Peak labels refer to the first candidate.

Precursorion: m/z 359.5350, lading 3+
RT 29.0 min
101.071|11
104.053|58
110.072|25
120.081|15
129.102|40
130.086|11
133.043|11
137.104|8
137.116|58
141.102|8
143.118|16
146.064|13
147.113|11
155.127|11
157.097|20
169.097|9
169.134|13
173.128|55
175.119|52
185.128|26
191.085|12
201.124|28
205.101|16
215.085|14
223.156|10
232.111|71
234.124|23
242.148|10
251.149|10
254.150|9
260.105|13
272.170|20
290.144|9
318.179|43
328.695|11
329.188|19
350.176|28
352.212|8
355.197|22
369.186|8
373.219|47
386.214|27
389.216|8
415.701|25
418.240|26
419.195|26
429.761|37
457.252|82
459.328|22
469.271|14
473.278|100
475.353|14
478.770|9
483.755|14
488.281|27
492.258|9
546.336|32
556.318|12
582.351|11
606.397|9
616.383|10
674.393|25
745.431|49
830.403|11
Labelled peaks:
y1 +R 175.119
y2 +D 290.144
y3 +K 418.240
y4 +K 546.336
y5 +Q 674.393
y6 +A 745.431
y6^2+ 373.219
y7^2+ +L 429.761
y8^2+ +S 473.278
y5-H2O^2+ 328.695
y5-NH3^2+ 329.188
a2 191.085
imm. Q 101.071
imm. M 104.053
Suggested sequence: MSLAQKKDR (0.99)
Elemental formula: C44H81N15O14S; Precursor mass error: +2.2 ppm; Cleavages seen: 8 of 8; Species: Homo sapiens; Observed mass: 1075.583 Da; Stretches of unproven order: none

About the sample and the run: Taxonomy: Homo sapiens. Experimental condition: material: FFPE prostate tissue; extract: whole cell protein extract; method: super-SILAC spike-in, SAX fractionation, Q Exactive. Digestion of the proteins employed trypsin. MS/MS fragmentation: HCD.